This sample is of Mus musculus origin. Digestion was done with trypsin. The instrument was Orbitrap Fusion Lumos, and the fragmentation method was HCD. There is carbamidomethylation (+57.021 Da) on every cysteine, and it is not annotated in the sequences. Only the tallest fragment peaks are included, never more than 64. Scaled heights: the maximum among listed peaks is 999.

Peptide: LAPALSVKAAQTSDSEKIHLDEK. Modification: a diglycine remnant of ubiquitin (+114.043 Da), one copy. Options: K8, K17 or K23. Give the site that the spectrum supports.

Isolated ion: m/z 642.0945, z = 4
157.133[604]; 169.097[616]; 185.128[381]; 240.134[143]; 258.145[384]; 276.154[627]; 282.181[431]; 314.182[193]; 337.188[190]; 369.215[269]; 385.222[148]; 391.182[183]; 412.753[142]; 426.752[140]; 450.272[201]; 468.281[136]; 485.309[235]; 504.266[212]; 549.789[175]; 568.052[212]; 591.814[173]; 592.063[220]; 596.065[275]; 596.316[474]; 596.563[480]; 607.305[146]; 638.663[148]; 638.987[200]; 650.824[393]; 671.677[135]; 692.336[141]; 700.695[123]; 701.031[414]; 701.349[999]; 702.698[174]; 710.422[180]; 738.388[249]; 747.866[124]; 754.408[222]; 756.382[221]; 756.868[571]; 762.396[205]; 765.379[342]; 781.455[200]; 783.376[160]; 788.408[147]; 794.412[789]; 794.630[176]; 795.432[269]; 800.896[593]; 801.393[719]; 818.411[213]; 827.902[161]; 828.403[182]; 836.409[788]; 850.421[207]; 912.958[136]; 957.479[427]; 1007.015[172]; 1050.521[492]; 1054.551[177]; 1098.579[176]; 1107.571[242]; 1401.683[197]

Ion evidence (y12++ at 701.349, y14++ at 800.896 and y15++ at 836.409) fits K8, not K17. K8 fits y2+ at 276.154, y12++ at 701.349 and y15++ at 836.409; the alternative, K23, fails to. The location is K8: LAPALSVK(gg)AAQTSDSEKIHLDEK.

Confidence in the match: confident
What each peak is:
157.133: a2+
169.097: internal AP
185.128: b2+
240.134: internal APA
258.145: y2-H2O+
276.154: y2+
282.181: b3+
314.182: internal K(gg)A
369.215: internal PALS
385.222: internal K(gg)AA
391.182: y3+
468.281: internal PALSV
504.266: y4+
549.789: y9++
596.065: y21++++
596.316: y21++++ isotope
596.563: y21++++ 2nd isotope
607.305: y10++
638.663: y16+++
650.824: y11++
671.677: y17+++
692.336: y12-H2O++
700.695: y18+++
701.349: y12++
710.422: internal PALSVK(gg)
738.388: y19+++
754.408: y6+
756.868: y13-NH3++
765.379: y13++
794.412: y21+++
800.896: y14++
801.393: y14++ isotope
827.902: y15-NH3++
828.403: y15-NH3++ isotope
836.409: y15++
957.479: y16++
1007.015: y17++
1050.521: y18++
1098.579: y9+
1401.683: y12+